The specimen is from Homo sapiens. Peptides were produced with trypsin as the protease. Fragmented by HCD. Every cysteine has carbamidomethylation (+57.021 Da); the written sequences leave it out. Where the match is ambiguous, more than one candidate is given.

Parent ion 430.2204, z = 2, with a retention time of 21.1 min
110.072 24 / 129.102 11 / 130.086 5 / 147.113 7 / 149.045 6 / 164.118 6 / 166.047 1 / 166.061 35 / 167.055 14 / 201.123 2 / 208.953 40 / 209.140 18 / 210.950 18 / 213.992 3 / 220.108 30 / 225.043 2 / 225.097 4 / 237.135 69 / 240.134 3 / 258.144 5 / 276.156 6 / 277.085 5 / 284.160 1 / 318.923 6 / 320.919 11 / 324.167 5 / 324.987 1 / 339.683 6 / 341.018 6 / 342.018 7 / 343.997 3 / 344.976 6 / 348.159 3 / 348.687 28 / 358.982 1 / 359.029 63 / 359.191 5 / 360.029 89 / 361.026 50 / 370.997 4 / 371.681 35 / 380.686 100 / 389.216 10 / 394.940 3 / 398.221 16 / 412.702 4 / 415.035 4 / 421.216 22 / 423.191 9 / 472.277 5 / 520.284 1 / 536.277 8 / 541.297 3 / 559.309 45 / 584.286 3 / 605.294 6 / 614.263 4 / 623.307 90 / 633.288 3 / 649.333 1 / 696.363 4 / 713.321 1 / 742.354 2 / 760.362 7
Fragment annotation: immonium H = 110.07, y1-H2O = 129.10, y1-NH3 = 130.09, y1 = 147.11, int SL = 201.12, a2 = 209.14, int HS = 225.10, b2 = 237.14, y2-H2O = 258.14, y2 = 276.16, int M(ox)E = 277.09, b3 = 324.17, b6-H2O(2+) = 348.16, y6-CH4SO(2+) = 348.69, y3-CH4SO = 359.19, y6-H2O(2+) = 371.68, y6(2+) = 380.69, prec-CH4SO(2+) = 398.22, prec-H2O(2+) = 421.22, y3 = 423.19, y4-CH4SO = 472.28, b5-CH4SO = 520.28, y4 = 536.28, y5-CH4SO = 559.31, b5 = 584.29, y5-H2O = 605.29, y5 = 623.31, b6-CH4SO = 649.33, y6-CH4SO = 696.36, y6-H2O = 742.35, y6 = 760.36
Call: VHSLM(ox)EK
Assignment confidence: 99%
Monoisotopic mass: 858.4269 Da
Precursor mass error: -0.8 ppm
Share of listed intensity explained: 55%
Protein match: Regulator of G-protein signaling 8 (RGS8, P57771)
Protein positions: 150-156
Observed mass: 858.426 Da
Residues the ladder does not order: none